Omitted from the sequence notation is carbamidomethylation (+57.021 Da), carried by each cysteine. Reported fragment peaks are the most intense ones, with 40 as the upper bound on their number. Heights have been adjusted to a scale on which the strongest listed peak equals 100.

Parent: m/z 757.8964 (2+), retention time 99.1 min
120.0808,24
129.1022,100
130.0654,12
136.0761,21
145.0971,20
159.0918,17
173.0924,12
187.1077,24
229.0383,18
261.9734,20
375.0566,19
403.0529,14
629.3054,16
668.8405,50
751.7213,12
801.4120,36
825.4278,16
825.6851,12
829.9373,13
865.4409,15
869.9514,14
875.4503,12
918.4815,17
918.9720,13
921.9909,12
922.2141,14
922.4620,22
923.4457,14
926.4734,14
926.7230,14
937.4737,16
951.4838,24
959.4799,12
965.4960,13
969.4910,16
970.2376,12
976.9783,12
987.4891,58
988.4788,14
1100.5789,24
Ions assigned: Imm-W 159.0918, y(2) 187.1077, b(7) 801.4120, b(8)-18 969.4910, b(8) 987.4891, b(9) 1100.5789
Candidate sequences:
1. KNQTLTDWLLDAP	strong
Calculated monoisotopic mass: 1513.7777 Da | Bonds covered: 4 of 12 | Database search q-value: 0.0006 | Species: Homo sapiens

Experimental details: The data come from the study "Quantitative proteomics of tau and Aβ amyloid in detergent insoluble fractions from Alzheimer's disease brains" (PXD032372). Sample organism: Homo sapiens. Recorded for this sample: material: frontal cortex; clinical group: Alzheimer's disease. Protease used: Lys-N. Instrument used: Orbitrap Eclipse. Fragmentation used: HCD.